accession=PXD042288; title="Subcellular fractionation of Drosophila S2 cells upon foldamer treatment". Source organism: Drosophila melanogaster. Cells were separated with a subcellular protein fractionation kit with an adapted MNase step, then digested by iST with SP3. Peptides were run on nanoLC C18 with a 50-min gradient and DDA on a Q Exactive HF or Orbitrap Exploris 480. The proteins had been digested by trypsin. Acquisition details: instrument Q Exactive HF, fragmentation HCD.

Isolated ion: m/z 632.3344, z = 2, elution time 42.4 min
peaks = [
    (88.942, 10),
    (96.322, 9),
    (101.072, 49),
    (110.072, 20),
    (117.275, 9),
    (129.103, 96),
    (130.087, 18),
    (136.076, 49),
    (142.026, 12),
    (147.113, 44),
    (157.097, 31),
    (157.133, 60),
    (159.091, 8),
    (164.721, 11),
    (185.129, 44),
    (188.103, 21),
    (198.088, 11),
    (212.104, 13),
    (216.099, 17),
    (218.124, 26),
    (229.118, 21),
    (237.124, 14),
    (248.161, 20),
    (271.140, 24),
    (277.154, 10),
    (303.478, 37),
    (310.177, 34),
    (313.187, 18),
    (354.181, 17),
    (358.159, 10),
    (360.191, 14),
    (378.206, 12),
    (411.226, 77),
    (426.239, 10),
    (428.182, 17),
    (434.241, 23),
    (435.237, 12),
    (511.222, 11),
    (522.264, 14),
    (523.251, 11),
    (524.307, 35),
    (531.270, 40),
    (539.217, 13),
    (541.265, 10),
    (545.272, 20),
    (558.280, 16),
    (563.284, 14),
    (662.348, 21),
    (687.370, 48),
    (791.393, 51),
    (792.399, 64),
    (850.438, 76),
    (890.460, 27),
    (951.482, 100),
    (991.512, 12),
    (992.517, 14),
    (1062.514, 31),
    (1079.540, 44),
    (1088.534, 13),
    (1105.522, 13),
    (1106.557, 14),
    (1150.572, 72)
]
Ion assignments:
147.113 y1 +K
310.177 y2 +Y
411.226 y3 +T
524.307 y4 +L
687.370 y5 +Y
850.438 y6 +Y
951.482 y7 +T
1079.540 y8 +Q
1150.572 y9 +A
185.129 b2 +IA
313.187 b3 +Q
129.103 y1-H2O
130.087 y1-NH3
1062.514 y8-NH3
531.270 y8-H2O++
157.133 a2
277.154 YL internal
428.182 TYY internal
541.265 TYYL internal
101.072 Q immonium
136.076 Y immonium
Rank 1: IAQTYYLTYK - 0.99
Molecular formula: C61H90N12O17
Monoisotopic mass: 1262.6547 Da
Mass error: -0.3 ppm
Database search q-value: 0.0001
Neutral mass: 1262.654 Da
Residues the ladder does not order: none
Looks chimeric with: GVNTVEVEWTK [z=2] - b2 157.097, y2 248.161, b3 271.140, y3 434.241, y4 563.284, y5 662.348, y6 791.393, y7 890.460, y8 991.512